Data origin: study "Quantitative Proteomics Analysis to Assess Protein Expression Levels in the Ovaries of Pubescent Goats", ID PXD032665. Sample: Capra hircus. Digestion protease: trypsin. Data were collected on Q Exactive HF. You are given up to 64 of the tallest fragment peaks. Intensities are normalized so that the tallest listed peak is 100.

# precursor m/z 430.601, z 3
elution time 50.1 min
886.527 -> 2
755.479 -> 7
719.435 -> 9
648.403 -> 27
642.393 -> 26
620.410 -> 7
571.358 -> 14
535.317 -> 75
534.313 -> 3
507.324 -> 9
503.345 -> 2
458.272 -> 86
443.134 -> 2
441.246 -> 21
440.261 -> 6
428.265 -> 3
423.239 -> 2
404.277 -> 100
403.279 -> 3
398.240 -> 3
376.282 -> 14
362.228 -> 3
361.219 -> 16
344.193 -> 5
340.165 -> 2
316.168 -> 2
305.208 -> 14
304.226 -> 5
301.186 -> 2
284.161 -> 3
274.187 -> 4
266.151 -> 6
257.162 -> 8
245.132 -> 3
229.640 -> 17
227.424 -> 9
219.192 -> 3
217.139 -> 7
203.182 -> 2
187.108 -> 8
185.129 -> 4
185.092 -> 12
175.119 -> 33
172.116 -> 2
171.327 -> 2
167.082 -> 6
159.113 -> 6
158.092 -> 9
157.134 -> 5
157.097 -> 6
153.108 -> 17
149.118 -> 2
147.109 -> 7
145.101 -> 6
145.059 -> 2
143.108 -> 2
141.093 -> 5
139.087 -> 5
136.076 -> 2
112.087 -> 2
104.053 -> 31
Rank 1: (itraq8)-VMLALPSVR
Estimated confidence: 99%
Other possibilities: none close
Monoisotopic mass: 1288.7844 Da
Neutral mass: 1288.781 Da
Order not shown by the fragments: none
Peak assignments: 104.053: Imm-M; 112.087: Imm-R-NH3; 157.097: int. PS-CO; 157.134: int. LA-CO; 158.092: y(1)-NH3; 159.113: int. SV-CO; 167.082: int. PS-H2O; 175.119: y(1); 185.092: int. PS; 185.129: int. LA; 187.108: int. SV; 217.139: int. ML-CO; 229.640: y(4)^2; 245.132: int. ML; 257.162: y(2)-NH3; 266.151: int. PSV-H2O; 274.187: y(2); 284.161: int. PSV; 316.168: int. MLA; 344.193: y(3)-NH3; 361.219: y(3); 376.282: a(1); 404.277: b(1); 440.261: y(4)-H2O; 441.246: y(4)-NH3; 458.272: y(4); 507.324: a(2); 535.317: b(2); 571.358: y(5); 620.410: a(3); 642.393: y(6); 648.403: b(3); 719.435: b(4); 755.479: y(7); 886.527: y(8)